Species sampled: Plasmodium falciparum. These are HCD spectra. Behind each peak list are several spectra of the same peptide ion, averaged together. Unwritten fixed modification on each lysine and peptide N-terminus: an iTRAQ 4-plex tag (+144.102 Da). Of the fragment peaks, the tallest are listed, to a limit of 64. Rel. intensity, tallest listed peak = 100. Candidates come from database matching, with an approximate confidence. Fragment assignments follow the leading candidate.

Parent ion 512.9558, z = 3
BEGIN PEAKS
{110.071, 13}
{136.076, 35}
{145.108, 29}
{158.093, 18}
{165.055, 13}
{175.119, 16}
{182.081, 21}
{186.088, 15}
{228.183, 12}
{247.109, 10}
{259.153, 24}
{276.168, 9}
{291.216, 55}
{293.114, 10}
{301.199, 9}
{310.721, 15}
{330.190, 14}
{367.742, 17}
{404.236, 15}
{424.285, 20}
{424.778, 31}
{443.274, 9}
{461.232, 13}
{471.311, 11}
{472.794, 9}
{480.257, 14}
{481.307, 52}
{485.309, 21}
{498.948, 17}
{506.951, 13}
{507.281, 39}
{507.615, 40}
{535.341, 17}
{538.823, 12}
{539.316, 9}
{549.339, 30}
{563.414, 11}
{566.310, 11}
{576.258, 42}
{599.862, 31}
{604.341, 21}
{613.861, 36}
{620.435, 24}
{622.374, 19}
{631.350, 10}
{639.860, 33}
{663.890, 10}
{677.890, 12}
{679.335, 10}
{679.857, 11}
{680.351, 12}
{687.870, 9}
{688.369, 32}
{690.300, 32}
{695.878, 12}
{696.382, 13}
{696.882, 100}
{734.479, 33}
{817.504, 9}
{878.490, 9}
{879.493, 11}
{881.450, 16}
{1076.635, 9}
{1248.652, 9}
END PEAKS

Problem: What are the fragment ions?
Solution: 291.22 (y1), 563.41 (y2), 620.44 (y3), 310.72 (y3^2), 734.48 (y4), 367.74 (y4^2), 424.29 (y5^2), 481.31 (y6^2), 1076.64 (y7), 538.82 (y7^2), 604.34 (y8^2), 639.86 (y9^2), 259.15 (b1), 330.19 (b2), 461.23 (b3), 576.26 (b4), 690.30 (b5), 472.79 (y6-NH3^2), 631.35 (y9-NH3^2), 506.95 (precursor-H2O^3), 507.28 (precursor-NH3^3), 145.11 (tag ion), 507.62 (precursor-NH3^3 isotope), 539.32 (y7^2 isotope)

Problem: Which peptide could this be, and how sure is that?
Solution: {"NAMDNLNGKK": "almost certain, 99%"}